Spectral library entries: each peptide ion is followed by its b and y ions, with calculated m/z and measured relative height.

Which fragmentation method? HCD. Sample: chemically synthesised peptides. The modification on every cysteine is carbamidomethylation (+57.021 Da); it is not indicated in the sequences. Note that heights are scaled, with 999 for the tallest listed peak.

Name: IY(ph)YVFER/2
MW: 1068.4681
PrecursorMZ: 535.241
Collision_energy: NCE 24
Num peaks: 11
175.119 110 y1
304.162 100 y2
357.121 809 b2
451.230 440 y3
520.184 300 b3
550.298 250 y4
619.253 160 b4
713.362 999 y5
766.321 20 b5
895.364 20 b6
956.391 559 y6

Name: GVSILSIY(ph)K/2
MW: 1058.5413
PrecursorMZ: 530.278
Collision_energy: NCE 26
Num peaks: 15
147.113 10 y1
157.097 270 b2
244.129 220 b3
352.175 40 y5++
357.213 110 b4
390.142 160 y2
408.717 10 y6++
452.233 50 y7++
470.297 40 b5
503.227 150 y3
557.329 10 b6
590.259 769 y4
703.343 999 y5
816.427 200 y6
903.459 639 y7

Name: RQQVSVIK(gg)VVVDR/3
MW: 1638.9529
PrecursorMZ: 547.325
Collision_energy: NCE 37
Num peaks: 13
175.119 589 y1
290.146 100 y2
300.167 80 b5++
389.214 250 y3
413.226 150 b3
488.283 709 y4
512.294 70 b4
587.351 999 y5
599.326 280 b5
698.394 659 b6
811.478 480 b7
829.489 619 y6
942.573 140 y7